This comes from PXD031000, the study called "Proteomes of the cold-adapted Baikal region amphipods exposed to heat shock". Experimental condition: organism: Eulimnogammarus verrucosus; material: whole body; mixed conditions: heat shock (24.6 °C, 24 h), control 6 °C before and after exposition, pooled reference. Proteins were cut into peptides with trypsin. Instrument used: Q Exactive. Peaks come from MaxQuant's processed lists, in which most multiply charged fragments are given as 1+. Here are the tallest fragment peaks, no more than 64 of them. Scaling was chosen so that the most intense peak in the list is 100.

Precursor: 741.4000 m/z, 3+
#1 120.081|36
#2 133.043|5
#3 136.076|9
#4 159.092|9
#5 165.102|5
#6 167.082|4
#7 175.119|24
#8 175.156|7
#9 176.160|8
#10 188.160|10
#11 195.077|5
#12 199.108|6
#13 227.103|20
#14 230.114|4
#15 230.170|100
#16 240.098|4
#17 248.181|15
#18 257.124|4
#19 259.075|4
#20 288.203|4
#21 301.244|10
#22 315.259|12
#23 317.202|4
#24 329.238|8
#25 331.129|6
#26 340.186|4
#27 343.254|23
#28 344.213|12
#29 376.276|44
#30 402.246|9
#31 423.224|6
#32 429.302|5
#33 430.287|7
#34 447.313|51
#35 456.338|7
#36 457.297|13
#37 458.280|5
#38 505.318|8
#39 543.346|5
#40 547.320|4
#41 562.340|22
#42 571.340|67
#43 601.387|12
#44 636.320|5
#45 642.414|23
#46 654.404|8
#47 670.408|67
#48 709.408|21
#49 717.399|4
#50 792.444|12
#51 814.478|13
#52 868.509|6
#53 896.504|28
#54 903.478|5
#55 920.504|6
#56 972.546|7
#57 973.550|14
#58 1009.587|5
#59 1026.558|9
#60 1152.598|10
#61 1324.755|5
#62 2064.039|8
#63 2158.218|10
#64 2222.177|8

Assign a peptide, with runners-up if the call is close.
1) [+229.1629]-NLNVPELTQQM[+15.9949]FDAK[+229.1629] (prob. 99%)

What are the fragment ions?
120.081 [Imm-F], 199.108 [internal PE-CO], 227.103 [internal PE], 230.114 [internal TQ], 230.170 [intact tag], 257.124 [internal QQ], 340.186 [internal PEL], 344.213 [b1], 376.276 [y1], 429.302 [a2], 430.287 [y2-NH3], 447.313 [y2], 457.297 [b2], 543.346 [a3], 562.340 [y3], 571.340 [b3], 642.414 [a4], 670.408 [b4], 709.408 [y4], 792.444 [y5-CH4SO], 868.509 [a6], 896.504 [b6], 920.504 [y6-CH4SO], 1009.587 [b7], 2222.177 [parent]